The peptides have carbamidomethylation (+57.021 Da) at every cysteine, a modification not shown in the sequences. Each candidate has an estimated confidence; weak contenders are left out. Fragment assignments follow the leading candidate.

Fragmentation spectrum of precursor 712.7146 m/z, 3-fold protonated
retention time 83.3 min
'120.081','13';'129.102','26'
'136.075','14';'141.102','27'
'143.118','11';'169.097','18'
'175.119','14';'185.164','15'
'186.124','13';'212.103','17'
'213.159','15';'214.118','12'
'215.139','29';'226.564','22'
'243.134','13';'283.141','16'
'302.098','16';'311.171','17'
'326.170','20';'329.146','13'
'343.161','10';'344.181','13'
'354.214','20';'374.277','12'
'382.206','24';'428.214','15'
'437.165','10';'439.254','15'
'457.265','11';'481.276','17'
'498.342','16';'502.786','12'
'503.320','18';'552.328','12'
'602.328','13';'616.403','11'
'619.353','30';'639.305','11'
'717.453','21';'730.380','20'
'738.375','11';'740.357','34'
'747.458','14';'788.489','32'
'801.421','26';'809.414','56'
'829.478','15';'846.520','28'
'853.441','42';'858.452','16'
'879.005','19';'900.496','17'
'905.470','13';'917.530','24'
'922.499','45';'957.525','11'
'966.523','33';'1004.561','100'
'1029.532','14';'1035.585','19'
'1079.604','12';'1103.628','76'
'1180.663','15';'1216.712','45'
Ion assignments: 175.119 -> y1 +R; 602.328 -> y5; 730.380 -> y6 +Q; 801.421 -> y7 +A; 900.496 -> y8 +V; 1029.532 -> y9 +E; 213.159 -> b2 +VL; 185.164 -> a2
ID: VLAVDNDPLAVEVAQENALR
Assignment confidence: good, 90%
Competing matches: none found
PTMs: none | Calculated monoisotopic mass: 2135.1222 Da | Precursor error: -0.1 ppm | Explained intensity: 10% | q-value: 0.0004 | Species: Fervidobacterium pennivorans | Observed mass: 2135.122 Da
Apparently also in the isolation window: APNVVVNDIIVSEATIEKVK/3 at m/z 713.41, with 169.097 -> b2; 283.141 -> b3; 374.277 -> y3; 382.206 -> b4; 481.276 -> b5; 503.320 -> y4; 616.403 -> y5; 717.453 -> y6; 788.489 -> y7; 809.414 -> b8; 917.530 -> y8; 922.499 -> b9; 1004.561 -> y9; 1035.585 -> b10; 1103.628 -> y10; 1216.712 -> y11

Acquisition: The specimen is from Fervidobacterium pennivorans DSM 9078. The protein sample was treated with trypsin for digestion. Data were collected on Orbitrap Exploris 480.